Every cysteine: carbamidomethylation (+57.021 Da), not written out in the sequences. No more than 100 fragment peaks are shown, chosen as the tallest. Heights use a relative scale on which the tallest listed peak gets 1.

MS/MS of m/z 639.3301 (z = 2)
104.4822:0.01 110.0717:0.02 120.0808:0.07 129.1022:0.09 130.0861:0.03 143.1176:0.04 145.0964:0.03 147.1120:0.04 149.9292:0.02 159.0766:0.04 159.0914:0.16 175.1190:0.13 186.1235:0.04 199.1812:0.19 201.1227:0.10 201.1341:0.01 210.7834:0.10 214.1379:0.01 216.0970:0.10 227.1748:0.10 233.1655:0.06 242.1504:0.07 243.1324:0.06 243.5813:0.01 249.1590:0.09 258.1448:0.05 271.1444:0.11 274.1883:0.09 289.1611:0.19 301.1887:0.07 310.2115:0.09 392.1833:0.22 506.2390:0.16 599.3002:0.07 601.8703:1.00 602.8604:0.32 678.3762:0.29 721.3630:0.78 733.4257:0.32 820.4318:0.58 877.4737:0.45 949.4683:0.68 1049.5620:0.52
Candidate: SAGLEVAVFDNR
Match confidence: secure, 98%
Other contenders: -
Monoisotopic mass: 1276.6412 Da
Precursor error: +3.5 ppm
Cleavages seen: 7 of 11
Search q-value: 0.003
Precursor neutral mass: 1276.646 Da
Order not fixed by the main ion series: S1-A2, A7-D10
Peak identities: 175.1190 -> y1, 289.1611 -> y2, 721.3630 -> y6, 820.4318 -> y7, 949.4683 -> y8, 159.0766 -> b2, 216.0970 -> b3, 242.1504 -> internal AGL, 120.0808 -> immonium F

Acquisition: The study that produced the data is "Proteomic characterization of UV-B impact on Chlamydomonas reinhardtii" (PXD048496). Taxon: Chlamydomonas reinhardtii. The sample: material: cells, membrane-enriched pellet; treatment: control (UV-B blocked); time: 16 h; medium: High Salt Medium. Protease: trypsin. These spectra were measured on Q Exactive HF.